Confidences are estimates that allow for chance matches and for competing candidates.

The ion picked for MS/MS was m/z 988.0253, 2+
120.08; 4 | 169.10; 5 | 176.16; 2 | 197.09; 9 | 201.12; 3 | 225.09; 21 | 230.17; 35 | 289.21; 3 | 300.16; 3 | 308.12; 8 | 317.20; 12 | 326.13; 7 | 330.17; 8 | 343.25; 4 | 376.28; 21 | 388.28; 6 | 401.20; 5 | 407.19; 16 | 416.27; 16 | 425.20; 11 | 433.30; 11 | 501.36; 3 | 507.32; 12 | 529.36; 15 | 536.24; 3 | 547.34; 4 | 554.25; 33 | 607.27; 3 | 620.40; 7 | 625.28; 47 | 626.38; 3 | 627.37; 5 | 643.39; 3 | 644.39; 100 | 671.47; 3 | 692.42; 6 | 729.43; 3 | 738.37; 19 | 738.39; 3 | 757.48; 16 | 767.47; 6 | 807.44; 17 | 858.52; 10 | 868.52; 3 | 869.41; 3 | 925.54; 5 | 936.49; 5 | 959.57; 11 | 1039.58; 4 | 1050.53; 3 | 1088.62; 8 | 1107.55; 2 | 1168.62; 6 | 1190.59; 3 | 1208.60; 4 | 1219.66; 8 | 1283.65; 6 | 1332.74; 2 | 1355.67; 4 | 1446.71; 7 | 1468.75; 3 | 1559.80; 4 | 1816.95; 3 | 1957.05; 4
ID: [TMT6plex]-SVLYDENGTFIMK[TMT6plex]
Certainty: 0.90
Mods: a TMT 6/10/11-plex tag on the N-terminus and a TMT 6/10/11-plex tag on K13
Monoisotopic mass: 1974.0538 Da
Intensity explained: 35%
Bond coverage: 12 of 12
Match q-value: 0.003
Residues whose order the peaks leave open: none
Peak assignments:
tag ion	230.17
y1	376.28
b5	807.44
b2	416.27
b3	529.36
b1	317.20
y2	507.32
y3	620.40
y10	1446.71
y8	1168.62
a2	388.28
b4	692.42
y4	767.47
y9	1283.65
b6	936.49
y6	925.54
F immonium	120.08
y7	1039.58
b9	1208.60
b10	1355.67
y11	1559.80
b11	1468.75
b7	1050.53
a1	289.21
a3	501.36
b9-H2O	1190.59
y5	868.52
b8	1107.55

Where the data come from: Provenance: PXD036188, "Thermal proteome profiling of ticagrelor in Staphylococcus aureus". This one is from Staphylococcus aureus. The sample was digested using trypsin. Instrument: Q Exactive.